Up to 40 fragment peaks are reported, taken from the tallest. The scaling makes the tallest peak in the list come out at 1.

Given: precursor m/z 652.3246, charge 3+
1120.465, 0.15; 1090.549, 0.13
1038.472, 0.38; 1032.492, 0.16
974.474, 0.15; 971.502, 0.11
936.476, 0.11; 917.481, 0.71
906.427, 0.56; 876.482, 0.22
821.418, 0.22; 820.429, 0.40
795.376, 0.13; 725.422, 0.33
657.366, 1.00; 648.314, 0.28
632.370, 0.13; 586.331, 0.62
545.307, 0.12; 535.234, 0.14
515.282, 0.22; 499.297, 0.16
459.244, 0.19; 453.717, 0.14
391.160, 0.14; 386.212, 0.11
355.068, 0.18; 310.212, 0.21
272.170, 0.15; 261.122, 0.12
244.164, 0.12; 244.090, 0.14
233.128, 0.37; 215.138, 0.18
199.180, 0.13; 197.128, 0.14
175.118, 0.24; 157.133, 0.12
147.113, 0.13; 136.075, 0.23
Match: KM[Oxidation]QMIFQDPYASLNPR
Confidence: toss-up, 55%
Other possibilities: KMQM[Oxidation]IFQDPYASLNPR (toss-up, 40%)
These differ only in where the modification sits.
Protein: Oligopeptide ABC transporter ATP-binding protein (BATR1942_03370, A0ABN3Z9S8) | Observed mass: 1953.952 Da
Fragment matches, assuming the first: {"136.08": "Imm-Y", "175.12": "y1", "233.13": "internal PY-CO", "244.09": "internal QD", "261.12": "internal PY", "272.17": "y2", "386.21": "y3", "391.16": "internal FQD", "453.72": "b7-NH3^2+", "459.24": "y8^2+", "499.30": "y4", "535.23": "b4", "586.33": "y5", "648.31": "b5", "657.37": "y6", "820.43": "y7", "917.48": "y8", "974.47": "b8-CH4SO", "1038.47": "b8"}

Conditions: The biological source of the sample is Bacillus atrophaeus ATCC 9372. Sample conditions: strain: ATCC 9372; material: spores; extract: SDS-PAGE single band, trypsin digest. The proteins underwent trypsin digestion. Analysis was carried out on Q Exactive HF.